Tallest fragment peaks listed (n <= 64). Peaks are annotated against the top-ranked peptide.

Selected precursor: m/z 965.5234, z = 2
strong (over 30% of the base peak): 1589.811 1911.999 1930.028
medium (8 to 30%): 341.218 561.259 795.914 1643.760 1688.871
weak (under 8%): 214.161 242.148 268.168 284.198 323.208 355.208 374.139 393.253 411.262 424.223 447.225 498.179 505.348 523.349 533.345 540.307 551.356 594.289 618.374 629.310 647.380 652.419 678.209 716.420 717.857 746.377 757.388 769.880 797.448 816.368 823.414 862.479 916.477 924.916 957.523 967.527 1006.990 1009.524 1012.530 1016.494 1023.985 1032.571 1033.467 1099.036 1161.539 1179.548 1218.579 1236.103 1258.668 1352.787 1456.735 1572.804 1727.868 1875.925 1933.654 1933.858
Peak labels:
- p, 1930.028
- y(14), 1589.811
- b(3), 341.218
- y(15), 1688.871
- y(5), 561.259
- y(14)-NH3, 1572.804
- b(5), 551.356
- b(2), 242.148
- y(4), 447.225
- b(3)-H2O, 323.208
- y(10), 1179.548
- b(5)-H2O, 533.345
- y(10)-H2O, 1161.539
What it could be:
- QIVPITVEQTFINENGK: 0.90
Calculated mass: 1929.0207 Da | Mass error: +6.0 ppm | Matched intensity: 53% | Backbone bonds with an ion: 6 of 16 | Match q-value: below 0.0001

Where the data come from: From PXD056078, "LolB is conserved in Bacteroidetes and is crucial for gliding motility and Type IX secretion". The sample was obtained from Flavobacterium johnsoniae. Proteins were cut into peptides with trypsin. The measurements were made on timsTOF Pro.